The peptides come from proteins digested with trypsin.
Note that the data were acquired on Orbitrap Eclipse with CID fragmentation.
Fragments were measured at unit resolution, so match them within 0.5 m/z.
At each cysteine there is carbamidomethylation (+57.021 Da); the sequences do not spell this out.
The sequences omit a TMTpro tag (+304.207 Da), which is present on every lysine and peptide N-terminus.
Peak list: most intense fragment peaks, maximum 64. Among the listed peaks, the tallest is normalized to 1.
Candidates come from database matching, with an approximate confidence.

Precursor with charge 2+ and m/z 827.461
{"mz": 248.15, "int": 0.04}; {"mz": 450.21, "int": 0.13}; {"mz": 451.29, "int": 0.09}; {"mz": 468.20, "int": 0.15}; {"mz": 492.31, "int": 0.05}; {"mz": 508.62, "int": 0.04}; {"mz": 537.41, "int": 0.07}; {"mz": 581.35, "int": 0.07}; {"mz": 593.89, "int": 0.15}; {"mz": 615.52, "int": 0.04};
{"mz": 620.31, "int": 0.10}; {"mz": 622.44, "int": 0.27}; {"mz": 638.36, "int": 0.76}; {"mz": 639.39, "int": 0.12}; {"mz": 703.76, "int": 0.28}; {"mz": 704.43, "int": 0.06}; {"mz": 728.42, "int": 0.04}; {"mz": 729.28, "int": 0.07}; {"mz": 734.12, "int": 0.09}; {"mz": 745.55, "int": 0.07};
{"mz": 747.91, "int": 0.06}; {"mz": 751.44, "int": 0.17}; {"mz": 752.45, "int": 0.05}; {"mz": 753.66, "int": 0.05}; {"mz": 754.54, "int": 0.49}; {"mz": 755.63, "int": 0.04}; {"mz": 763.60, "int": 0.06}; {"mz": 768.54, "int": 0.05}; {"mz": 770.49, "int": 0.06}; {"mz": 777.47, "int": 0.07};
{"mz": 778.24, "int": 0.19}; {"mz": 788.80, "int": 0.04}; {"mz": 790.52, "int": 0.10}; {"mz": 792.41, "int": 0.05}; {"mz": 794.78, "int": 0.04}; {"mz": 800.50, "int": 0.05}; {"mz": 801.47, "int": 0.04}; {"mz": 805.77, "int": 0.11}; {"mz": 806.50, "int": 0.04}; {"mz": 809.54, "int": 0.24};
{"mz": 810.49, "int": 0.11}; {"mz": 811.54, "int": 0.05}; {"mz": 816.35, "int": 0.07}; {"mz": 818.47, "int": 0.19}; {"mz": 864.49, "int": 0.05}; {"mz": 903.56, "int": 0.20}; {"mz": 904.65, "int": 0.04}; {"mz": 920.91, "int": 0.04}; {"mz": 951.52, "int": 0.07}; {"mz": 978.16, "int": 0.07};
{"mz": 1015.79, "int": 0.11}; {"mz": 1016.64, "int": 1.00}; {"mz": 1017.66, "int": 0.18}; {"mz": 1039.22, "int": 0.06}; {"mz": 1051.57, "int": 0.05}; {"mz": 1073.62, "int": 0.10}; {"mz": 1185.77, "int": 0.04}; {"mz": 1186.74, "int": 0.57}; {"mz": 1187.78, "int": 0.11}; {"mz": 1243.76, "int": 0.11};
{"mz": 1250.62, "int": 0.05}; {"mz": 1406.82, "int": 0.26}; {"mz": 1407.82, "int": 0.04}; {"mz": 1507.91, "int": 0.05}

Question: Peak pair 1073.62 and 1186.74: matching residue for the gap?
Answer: A difference of 113.12 is observed; it matches leucine or isoleucine (L/I), residue mass 113.08.

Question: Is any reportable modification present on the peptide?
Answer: No, there is none to report.

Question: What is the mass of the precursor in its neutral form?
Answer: (m/z − 1.00728) × 2 = 1652.907 Da.

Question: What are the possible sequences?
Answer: VNNASLIGLGYTQ, 99%

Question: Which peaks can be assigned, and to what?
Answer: 248.15 is y2, 450.21 is y4-18, 468.20 is y4, 581.35 is y5, 615.52 is b3-17, 620.31 is y6-18, 638.36 is y6, 639.39 is y6 M+1, 751.44 is y7, 752.45 is y7 M+1, 790.52 is b5, 818.47 is prec-18^2, 864.49 is y8, 903.56 is b6, 904.65 is b6 M+1, 951.52 is y9, 1016.64 is b7, 1017.66 is b7 M+1, 1073.62 is b8, 1186.74 is b9, 1187.78 is b9 M+1, 1243.76 is b10, 1250.62 is y12, 1406.82 is b11, 1407.82 is b11 M+1, 1507.91 is b12

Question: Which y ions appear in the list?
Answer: y2, y4, y5, y6, y7, y8, y9 and y12.